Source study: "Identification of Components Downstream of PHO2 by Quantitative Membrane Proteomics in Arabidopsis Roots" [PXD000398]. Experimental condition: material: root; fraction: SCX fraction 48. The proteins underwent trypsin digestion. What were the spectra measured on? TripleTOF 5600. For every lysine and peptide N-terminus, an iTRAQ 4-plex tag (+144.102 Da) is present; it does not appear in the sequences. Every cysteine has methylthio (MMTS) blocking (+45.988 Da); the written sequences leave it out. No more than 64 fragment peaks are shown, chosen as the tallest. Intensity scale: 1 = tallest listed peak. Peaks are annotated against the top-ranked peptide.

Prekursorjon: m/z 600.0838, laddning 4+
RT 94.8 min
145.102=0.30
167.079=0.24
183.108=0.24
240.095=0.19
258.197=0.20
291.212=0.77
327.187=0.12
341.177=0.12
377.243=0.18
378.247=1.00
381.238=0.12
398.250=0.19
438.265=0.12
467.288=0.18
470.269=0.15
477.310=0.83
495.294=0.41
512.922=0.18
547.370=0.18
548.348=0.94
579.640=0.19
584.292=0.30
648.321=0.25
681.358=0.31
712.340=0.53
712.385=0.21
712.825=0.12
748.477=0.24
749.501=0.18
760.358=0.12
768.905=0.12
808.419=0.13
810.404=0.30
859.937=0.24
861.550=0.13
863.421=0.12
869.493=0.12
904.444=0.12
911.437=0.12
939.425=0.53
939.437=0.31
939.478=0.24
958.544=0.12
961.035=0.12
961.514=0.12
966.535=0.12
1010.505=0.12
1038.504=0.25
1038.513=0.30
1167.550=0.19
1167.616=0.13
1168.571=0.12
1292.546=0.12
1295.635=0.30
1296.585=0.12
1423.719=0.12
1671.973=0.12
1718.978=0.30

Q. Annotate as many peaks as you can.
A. 291.212 (y1), 341.177 (b4++), 378.247 (y2), 381.238 (b2), 467.288 (a3), 477.310 (y3), 548.348 (y4), 584.292 (b8++), 648.321 (b9++), 681.358 (b4), 712.340 (b10++), 748.477 (y6), 760.358 (b11-NH3++), 810.404 (b5), 859.937 (b13-H2O++), 861.550 (y7), 939.437 (b6), 1038.513 (b7), 1167.550 (b8), 1295.635 (b9)

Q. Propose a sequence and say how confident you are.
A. VHNWEEVEQQILSLAVSK - very strong